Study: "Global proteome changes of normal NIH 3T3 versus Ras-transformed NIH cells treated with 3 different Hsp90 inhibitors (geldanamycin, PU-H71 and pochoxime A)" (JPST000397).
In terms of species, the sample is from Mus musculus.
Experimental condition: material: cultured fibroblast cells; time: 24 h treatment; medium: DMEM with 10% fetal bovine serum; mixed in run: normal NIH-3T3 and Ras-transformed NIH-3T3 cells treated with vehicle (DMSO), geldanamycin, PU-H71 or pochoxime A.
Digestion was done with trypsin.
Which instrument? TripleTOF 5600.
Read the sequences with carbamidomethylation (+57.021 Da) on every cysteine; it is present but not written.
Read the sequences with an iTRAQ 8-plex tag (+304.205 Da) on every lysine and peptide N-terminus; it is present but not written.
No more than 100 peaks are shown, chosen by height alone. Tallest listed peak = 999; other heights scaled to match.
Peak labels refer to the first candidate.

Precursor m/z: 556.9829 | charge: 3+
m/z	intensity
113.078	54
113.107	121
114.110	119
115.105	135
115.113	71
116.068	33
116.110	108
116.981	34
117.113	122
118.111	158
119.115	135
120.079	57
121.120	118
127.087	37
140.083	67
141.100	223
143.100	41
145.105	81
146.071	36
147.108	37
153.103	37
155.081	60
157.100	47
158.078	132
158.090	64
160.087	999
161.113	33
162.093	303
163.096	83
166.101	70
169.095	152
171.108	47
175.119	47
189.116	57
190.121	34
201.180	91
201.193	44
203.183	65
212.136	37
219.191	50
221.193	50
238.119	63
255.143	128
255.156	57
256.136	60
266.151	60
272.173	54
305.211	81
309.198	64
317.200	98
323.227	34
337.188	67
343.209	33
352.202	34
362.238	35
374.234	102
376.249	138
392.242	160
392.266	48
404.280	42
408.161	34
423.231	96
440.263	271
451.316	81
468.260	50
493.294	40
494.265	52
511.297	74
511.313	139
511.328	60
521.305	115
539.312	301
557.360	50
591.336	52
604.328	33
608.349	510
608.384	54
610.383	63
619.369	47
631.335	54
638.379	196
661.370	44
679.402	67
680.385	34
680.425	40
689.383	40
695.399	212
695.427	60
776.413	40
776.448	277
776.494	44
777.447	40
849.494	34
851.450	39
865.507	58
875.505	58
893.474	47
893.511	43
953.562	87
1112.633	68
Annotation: 175.12 y1 | 272.17 y2 | 343.21 y3 | 440.26 y4 | 511.30 y5 | 608.35 y6 | 679.40 y7 | 776.45 y8 | 392.24 b1 | 539.31 b2 | 638.38 b3 | 695.40 b4 | 893.51 b6 | 158.09 y1-NH3 | 255.14 y2-NH3 | 423.23 y4-NH3 | 494.27 y5-NH3 | 591.34 y6-NH3 | 1112.63 y12-H2O | 521.31 b2-H2O | 875.51 b6-H2O | 511.31 a2 | 610.38 a3 | 865.51 a6 | 266.15 internal PAP | 337.19 internal PAPA | 305.21 tag ion | 113.11 reporter | 114.11 reporter | 115.11 reporter | 115.11 reporter | 116.11 reporter | 117.11 reporter | 118.11 reporter | 119.12 reporter | 121.12 reporter | 777.45 y8 13C
Peptide: SFVGPTPAPAPAPR - 0.99
Elemental formula: C70[13C]7H121N20[15N]O20; Calculated monoisotopic mass: 1667.9302 Da; Matched intensity: 48%; Cleavages seen: 12 of 13; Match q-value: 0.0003; Protein: Phosphatase and actin regulator 4 (Phactr4, Q501J7); Location: 217-230; Species: Mus musculus; Neutral mass: 1667.927 Da